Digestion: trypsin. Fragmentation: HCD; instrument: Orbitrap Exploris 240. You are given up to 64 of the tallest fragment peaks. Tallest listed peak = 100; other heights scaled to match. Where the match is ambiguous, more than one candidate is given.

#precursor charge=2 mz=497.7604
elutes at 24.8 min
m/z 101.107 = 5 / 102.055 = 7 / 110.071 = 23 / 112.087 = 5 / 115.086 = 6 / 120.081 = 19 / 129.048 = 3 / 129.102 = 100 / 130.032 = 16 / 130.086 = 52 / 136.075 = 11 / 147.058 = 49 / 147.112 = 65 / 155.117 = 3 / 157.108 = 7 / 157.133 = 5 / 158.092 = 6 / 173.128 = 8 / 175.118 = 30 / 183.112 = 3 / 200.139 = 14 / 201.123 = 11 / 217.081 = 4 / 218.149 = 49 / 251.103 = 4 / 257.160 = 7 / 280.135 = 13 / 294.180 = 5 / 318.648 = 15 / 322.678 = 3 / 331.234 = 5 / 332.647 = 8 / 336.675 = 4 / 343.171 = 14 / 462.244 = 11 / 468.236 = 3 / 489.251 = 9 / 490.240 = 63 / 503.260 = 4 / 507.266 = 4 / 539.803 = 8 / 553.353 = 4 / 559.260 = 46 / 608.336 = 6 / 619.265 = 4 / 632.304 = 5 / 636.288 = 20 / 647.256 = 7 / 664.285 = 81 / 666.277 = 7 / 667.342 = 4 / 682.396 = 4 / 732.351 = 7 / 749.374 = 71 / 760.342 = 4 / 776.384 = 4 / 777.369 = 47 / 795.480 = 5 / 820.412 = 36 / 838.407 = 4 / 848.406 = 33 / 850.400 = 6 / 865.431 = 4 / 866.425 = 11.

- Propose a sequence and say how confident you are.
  {"RGEFC(+71.04)IAK": "90%"}

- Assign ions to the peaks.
  101.107: Imm-K, 102.055: Imm-E, 112.087: Imm-R-17, 120.081: Imm-F, 129.102: y(1)-18, 130.086: y(1)-17, 147.112: y(1), 200.139: y(2)-18, 201.123: y(2)-17, 218.149: y(2), 331.234: y(3), 332.647: b(5)^2, 343.171: b(3), 462.244: a(4), 490.240: b(4), 636.288: a(5), 647.256: b(5)-17, 664.285: b(5), 749.374: a(6), 760.342: b(6)-17, 777.369: b(6), 820.412: a(7), 838.407: y(7), 848.406: b(7)

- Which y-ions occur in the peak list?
  y1, y2, y3 and y7.

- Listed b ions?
  b3, b4, b5, b6 and b7.

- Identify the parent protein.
  Staphylococcal nuclease domain-containing protein 1 (SND1, Q7KZF4), residues 732 to 739.

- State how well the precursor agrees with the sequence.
  Taking 497.7606 as the calculated m/z, the error equals -0.3 ppm.